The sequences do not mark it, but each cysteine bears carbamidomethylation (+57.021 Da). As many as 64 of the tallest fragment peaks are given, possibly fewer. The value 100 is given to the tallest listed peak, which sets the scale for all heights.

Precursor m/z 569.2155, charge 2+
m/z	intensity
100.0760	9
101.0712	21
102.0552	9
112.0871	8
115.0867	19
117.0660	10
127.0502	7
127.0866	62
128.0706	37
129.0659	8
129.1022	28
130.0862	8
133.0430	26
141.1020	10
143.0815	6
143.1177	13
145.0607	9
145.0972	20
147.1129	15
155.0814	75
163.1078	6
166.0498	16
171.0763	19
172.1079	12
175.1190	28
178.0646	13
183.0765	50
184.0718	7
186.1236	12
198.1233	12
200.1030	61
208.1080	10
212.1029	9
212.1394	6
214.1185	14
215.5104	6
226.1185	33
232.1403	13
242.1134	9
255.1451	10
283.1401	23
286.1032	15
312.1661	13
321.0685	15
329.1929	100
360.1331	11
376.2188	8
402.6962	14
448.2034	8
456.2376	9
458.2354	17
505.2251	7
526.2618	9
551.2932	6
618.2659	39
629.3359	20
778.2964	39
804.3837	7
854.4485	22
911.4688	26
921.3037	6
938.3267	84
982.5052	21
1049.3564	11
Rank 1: AQCCCEPGR
Estimated confidence: 99%
Modifications: only the fixed ones
Elemental formula: C41H68N16O16S3
Protein's organism: Mus musculus
Order not shown by the fragments: A1-Q2
Ions assigned: 329.1929 [y(3)] | 938.3267 [y(7)] | 200.1030 [b(2)] | 183.0765 [b(2)-NH3] | 618.2659 [y(5)] | 778.2964 [y(6)] | 175.1190 [y(1)] | 133.0430 [imm C(cam)] | 101.0712 [imm Q] | 458.2354 [y(4)] | 312.1661 [y(3)-NH3] | 232.1403 [y(2)] | 172.1079 [a(2)] | 360.1331 [b(3)] | 1049.3564 [y(8)-NH3] | 102.0552 [imm E] | 112.0871 [imm R-NH3] | 921.3037 [y(7)-NH3]

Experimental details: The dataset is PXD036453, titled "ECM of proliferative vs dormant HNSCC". The study's record names Homo sapiens and Mus musculus. Experimental condition: strain: HEp3; material: tumor xenograft; health: head and neck squamous cell carcinoma; tumor state: proliferative; extract: decellularized ECM-enriched insoluble fraction. For digestion, trypsin was used. Recorded on LTQ Orbitrap Velos.